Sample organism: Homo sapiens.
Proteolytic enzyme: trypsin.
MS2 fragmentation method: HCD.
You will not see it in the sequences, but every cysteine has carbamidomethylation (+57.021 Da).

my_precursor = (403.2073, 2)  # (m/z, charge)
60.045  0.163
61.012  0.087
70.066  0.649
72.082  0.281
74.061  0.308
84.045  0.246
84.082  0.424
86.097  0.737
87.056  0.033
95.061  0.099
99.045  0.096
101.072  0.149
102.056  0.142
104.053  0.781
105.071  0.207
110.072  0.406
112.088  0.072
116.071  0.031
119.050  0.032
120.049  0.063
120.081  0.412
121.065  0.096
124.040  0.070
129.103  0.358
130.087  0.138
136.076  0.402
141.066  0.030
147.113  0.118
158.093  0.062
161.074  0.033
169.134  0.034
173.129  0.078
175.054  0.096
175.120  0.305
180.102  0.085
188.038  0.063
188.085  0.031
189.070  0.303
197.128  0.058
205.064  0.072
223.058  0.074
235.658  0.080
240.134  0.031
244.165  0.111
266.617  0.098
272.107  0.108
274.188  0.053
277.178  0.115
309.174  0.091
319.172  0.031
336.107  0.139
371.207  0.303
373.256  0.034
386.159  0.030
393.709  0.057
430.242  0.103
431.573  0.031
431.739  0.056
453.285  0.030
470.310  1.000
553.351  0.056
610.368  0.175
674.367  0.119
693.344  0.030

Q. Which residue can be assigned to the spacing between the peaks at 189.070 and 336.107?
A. Here the gap is 147.037, a match for methionine (M) with oxidation with its residue mass of 147.035.

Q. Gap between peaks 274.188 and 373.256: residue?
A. The separation is 99.068, consistent with valine (V) at residue mass 99.068.

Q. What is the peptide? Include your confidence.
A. MGM[Oxidation]PVVR (very strong)

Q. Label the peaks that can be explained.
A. 70.066: Imm-P, 72.082: Imm-V, 104.053: Imm-M, 112.088: Imm-R-NH3, 158.093: y1-NH3, 161.074: a2, 175.120: y1, 189.070: b2, 235.658: y4(2+), 272.107: b3-CH4SO, 274.188: y2, 277.178: y5-CH4SO(2+), 309.174: y5(2+), 336.107: b3, 371.207: precursor-CH4SO(2+), 373.256: y3, 453.285: y4-NH3, 470.310: y4, 610.368: y6-CH4SO, 674.367: y6

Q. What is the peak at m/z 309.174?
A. What appears at m/z 309.174 is y5(2+), namely the last 5 residues (MPVVR), charge 2+.